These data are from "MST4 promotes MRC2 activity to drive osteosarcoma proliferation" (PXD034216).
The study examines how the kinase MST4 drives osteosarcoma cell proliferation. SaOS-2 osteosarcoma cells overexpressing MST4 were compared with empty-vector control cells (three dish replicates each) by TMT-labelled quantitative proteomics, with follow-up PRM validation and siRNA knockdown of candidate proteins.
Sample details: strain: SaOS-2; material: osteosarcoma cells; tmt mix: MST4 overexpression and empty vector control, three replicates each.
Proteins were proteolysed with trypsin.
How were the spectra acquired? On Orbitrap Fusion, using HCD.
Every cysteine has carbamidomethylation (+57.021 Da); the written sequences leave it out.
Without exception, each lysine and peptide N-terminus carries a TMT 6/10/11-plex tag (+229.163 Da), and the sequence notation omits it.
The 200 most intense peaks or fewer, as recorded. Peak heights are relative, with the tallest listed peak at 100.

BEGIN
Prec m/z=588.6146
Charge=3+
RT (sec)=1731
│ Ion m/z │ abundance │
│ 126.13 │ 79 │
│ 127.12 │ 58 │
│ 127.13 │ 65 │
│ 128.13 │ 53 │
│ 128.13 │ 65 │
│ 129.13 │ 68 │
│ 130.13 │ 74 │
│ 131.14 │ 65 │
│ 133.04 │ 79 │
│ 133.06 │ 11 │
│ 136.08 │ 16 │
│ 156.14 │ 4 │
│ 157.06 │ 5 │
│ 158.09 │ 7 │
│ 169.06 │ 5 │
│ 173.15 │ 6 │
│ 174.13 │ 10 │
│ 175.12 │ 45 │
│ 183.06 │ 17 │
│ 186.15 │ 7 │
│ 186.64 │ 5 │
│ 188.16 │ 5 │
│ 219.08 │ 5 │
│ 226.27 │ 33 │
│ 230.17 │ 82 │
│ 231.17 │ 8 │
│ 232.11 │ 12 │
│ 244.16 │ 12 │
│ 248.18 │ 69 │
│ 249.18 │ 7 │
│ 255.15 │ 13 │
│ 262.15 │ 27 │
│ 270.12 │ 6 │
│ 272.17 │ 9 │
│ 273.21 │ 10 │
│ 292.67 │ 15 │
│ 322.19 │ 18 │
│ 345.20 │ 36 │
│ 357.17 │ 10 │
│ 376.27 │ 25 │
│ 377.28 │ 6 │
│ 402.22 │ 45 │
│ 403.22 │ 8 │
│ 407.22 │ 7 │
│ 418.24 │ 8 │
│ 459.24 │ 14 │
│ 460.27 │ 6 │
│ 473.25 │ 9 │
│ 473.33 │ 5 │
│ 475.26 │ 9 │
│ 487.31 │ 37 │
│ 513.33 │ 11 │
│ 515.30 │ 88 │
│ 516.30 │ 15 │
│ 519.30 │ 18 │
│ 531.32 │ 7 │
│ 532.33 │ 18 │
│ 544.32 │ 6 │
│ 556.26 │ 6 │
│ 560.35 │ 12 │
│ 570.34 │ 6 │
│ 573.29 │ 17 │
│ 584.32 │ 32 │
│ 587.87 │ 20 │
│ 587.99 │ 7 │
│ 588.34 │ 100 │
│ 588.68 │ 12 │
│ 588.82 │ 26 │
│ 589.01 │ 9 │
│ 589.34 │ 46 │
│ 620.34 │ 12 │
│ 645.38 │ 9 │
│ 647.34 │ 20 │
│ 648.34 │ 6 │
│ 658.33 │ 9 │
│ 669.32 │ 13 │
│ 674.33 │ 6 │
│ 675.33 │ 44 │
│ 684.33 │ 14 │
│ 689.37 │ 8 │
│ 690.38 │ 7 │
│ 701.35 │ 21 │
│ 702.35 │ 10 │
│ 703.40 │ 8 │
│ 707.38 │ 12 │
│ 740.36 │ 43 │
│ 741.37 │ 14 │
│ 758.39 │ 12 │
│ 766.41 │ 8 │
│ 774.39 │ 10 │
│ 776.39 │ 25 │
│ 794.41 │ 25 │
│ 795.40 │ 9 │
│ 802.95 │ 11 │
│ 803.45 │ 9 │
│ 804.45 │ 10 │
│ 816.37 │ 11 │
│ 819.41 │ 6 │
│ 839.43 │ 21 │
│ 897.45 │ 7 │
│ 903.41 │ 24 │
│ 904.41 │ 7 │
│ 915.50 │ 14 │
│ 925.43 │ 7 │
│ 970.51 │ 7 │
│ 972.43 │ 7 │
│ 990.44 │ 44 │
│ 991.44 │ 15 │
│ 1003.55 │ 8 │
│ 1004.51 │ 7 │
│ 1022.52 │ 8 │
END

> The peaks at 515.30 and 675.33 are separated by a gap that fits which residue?
The two peaks differ by 160.03; this matches cysteine (C) with carbamidomethylation, residue mass 160.03.

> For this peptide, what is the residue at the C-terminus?
R, that is, arginine.

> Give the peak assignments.
175.12 (y1 +R) | 322.19 (y2 +F) | 459.24 (y3 +H) | 573.29 (y4 +N) | 701.35 (y5 +Q) | 816.37 (y6 +D) | 903.41 (y7 +S) | 990.44 (y8 +S) | 345.20 (b1 +N[+0.9840]) | 402.22 (b2 +G) | 515.30 (b3 +I) | 675.33 (b4 +C) | 774.39 (b5 +V) | 158.09 (y1-NH3) | 556.26 (y4-NH3) | 684.33 (y5-NH3) | 972.43 (y8-H2O) | 487.31 (a3) | 647.34 (a4) | 133.04 (imm(C(cam))) | 230.17 (tag ion) | 126.13 (tag reporter) | 127.12 (tag reporter) | 127.13 (tag reporter) | 128.13 (tag reporter) | 128.13 (tag reporter) | 129.13 (tag reporter) | 130.13 (tag reporter) | 131.14 (tag reporter) | 231.17 (tag ion iso1) | 403.22 (b2 iso1) | 516.30 (b3 iso1) | 648.34 (a4 iso1) | 702.35 (y5 iso1) | 904.41 (y7 iso1) | 991.44 (y8 iso1)

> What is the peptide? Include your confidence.
N[+0.9840]GICVSSDQNHFR (confidence 99%)

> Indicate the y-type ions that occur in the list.
y1, y2, y3, y4, y5, y6, y7 and y8.

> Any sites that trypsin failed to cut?
The peptide contains none.